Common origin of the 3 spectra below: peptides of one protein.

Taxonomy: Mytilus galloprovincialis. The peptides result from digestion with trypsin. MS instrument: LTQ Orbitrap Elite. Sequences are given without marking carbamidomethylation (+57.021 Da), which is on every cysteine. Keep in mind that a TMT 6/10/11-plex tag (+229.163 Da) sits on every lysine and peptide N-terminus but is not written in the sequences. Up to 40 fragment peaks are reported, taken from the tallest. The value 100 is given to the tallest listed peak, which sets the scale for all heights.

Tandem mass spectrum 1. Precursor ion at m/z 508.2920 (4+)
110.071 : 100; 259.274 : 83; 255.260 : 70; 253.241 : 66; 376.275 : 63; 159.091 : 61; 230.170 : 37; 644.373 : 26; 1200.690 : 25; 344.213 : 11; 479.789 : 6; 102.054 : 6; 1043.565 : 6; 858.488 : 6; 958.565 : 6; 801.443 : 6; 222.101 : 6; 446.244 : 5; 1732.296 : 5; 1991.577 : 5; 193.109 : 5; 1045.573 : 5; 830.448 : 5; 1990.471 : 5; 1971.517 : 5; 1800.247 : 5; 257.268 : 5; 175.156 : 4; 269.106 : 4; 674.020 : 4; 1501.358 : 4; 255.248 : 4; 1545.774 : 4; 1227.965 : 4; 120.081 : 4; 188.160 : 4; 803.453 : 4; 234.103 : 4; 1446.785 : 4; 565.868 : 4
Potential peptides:
* NKQEIEWHMK (0.99)
Identified fragments: 110.071 -> imm. H, 376.275 -> y1, 159.091 -> imm. W, 230.170 -> cleaved tag, 644.373 -> y3, 1200.690 -> b6, 344.213 -> b1, 479.789 -> b4++, 102.054 -> imm. E, 958.565 -> b4, 830.448 -> y4, 269.106 -> internal HM

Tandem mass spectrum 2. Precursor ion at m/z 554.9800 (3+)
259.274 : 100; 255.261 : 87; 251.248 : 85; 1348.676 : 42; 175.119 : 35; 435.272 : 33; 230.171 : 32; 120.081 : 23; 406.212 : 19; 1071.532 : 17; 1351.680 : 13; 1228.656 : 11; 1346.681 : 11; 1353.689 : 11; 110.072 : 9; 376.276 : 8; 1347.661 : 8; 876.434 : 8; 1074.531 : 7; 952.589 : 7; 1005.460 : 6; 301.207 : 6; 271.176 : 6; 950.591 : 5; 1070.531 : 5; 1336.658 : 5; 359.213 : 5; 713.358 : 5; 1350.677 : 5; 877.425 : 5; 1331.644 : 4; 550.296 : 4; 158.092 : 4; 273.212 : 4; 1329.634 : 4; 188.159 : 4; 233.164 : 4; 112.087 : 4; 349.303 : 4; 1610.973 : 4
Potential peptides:
* AKEYYDFLR (0.99)
Identified fragments: 175.119 -> y1, 435.272 -> y3, 230.171 -> cleaved tag, 120.081 -> imm. F, 1228.656 -> b6, 876.434 -> y6, 1005.460 -> y7, 301.207 -> b1, 271.176 -> y2-NH3, 713.358 -> y5, 550.296 -> y4, 158.092 -> y1-NH3, 273.212 -> a1, 112.087 -> imm. R-NH3

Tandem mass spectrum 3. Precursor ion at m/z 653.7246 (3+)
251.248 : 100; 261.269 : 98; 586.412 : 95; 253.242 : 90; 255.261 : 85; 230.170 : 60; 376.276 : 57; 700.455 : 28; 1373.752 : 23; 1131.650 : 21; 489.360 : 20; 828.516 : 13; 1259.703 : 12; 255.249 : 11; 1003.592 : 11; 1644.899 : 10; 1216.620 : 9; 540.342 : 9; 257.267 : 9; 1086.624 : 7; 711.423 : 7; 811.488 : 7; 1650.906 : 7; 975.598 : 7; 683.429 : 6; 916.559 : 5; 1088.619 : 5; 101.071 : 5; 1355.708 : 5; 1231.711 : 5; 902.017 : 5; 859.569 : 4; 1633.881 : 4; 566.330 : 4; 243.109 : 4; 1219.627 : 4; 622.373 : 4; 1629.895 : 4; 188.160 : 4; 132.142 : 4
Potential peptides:
* KNQSSQQNPLK (0.99)
Identified fragments: 586.412 -> y3, 230.170 -> cleaved tag, 376.276 -> y1, 700.455 -> y4, 1373.752 -> b8, 1131.650 -> b6, 489.360 -> y2, 828.516 -> y5, 1259.703 -> b7, 1003.592 -> b5, 811.488 -> y5-NH3, 975.598 -> a5, 683.429 -> y4-NH3, 916.559 -> b4, 101.071 -> imm. Q, 1355.708 -> y10-NH3, 1231.711 -> a7, 566.330 -> b6++

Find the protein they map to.
Uncharacterized protein (MGAL_10B080878, A0A8B6C591).

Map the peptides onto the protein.
KNQSSQQNPLK (92-102), AKEYYDFLR (461-469), NKQEIEWHMK (478-487).

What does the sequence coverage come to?
Coverage 4% (30/678 residues).